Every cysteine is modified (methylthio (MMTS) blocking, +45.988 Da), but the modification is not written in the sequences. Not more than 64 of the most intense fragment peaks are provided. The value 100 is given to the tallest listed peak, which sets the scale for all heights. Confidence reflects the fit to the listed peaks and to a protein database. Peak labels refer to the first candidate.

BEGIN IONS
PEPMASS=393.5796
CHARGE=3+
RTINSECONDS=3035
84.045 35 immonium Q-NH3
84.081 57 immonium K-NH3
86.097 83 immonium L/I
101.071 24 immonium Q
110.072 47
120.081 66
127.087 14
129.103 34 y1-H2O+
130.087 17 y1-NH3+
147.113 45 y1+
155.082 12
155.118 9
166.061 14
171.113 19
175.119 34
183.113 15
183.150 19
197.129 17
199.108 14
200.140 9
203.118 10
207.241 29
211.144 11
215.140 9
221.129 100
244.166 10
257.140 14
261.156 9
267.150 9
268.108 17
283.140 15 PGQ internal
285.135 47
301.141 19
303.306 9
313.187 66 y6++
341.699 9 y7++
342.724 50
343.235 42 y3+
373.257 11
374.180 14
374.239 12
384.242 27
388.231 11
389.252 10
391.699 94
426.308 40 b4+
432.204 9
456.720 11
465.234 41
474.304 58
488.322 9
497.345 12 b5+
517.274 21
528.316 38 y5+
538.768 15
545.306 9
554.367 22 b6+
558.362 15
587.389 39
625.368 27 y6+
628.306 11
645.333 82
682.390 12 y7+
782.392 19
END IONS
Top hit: KLALAGPGQPVK
Probability correct: 0.99
Not ruled out: none in contention
PTMs: none
Monoisotopic mass: 1177.7183 Da
Precursor mass error: -1.1 ppm
Matched intensity: 34%
Protein match: Targeting protein for Xklp2 (Tpx2, A2APB8)
Location: 239-250
Neutral mass: 1177.717 Da

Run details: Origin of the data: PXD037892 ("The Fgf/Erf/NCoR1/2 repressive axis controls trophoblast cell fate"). Sample: Mus musculus. Sample conditions: strain: TSGFP trophoblast stem cell line; material: trophoblast stem cells; genotype: Tbl1x-3xFlag overexpression; treatment: PD0325901; dose: 3 µM; extract: anti-FLAG co-immunoprecipitation of nuclear extract, on-bead digest; method: Q Exactive HF. Proteolysis was carried out with trypsin. The fragmentation method was HCD.